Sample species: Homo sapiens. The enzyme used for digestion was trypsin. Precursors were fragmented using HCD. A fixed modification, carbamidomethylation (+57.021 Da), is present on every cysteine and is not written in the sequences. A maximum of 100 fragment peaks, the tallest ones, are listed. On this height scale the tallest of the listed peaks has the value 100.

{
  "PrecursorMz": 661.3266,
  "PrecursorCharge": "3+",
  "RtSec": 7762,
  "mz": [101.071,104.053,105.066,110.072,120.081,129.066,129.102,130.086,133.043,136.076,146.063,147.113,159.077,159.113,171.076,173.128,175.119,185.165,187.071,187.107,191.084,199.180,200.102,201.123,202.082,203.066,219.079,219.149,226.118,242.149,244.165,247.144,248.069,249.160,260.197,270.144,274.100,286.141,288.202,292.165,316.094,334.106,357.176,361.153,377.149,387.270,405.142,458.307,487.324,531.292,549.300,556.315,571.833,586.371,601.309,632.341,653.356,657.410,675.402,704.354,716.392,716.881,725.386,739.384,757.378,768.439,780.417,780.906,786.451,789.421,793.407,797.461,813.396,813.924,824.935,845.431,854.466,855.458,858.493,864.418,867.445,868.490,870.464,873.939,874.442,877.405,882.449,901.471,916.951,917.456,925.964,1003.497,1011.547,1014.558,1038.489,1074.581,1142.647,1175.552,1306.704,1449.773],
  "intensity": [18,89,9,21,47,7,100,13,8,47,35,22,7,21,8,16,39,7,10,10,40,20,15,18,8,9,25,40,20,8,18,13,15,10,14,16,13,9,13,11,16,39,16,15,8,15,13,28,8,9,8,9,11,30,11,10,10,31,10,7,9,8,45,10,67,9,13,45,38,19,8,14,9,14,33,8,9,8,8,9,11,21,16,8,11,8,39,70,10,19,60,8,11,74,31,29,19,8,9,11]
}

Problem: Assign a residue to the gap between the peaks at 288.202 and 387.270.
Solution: The spacing comes out at 99.068. That corresponds to valine (V), residue mass 99.068.

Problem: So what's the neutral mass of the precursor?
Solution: The value is 1980.958 Da, the product of (m/z − 1.00728) and 3.

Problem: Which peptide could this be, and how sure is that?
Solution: MSDAQGSYKLDEAQAVLR, 0.99

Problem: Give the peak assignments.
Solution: imm. Q 101.07, imm. M 104.05, imm. Y 136.08, internal DA-CO 159.08, y1 175.12, internal DA 187.07, a2 191.08, internal AQ 200.10, internal SD 203.07, b2 219.08, internal SDA 274.10, y2 288.20, internal YK 292.17, b3-H2O 316.09, b3 334.11, a4 377.15, y3 387.27, b4 405.14, y4 458.31, y10²⁺ 571.83, y5 586.37, y11²⁺ 653.36, y6 657.41, y13-H2O²⁺ 716.39, y13-NH3²⁺ 716.88, y13²⁺ 725.39, y7-H2O 768.44, y14-H2O²⁺ 780.42, y14-NH3²⁺ 780.91, y7 786.45, y14²⁺ 789.42, y15²⁺ 824.94, y16-NH3²⁺ 873.94, y16-NH3²⁺+i 874.44, y16²⁺ 882.45, y8 901.47, y17-H2O²⁺ 916.95, y17-NH3²⁺ 917.46, y17²⁺ 925.96, y9 1014.56, y10 1142.65, y13 1449.77

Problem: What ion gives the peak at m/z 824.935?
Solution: The m/z 824.935 peak is y15²⁺, meaning the last 15 residues (AQGSYKLDEAQAVLR), charge 2+.

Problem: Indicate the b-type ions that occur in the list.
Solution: b2, b3 and b4.

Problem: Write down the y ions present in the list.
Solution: y1, y2, y3, y4, y5, y6, y7, y8, y9, y10, y11, y13, y14, y15, y16 and y17.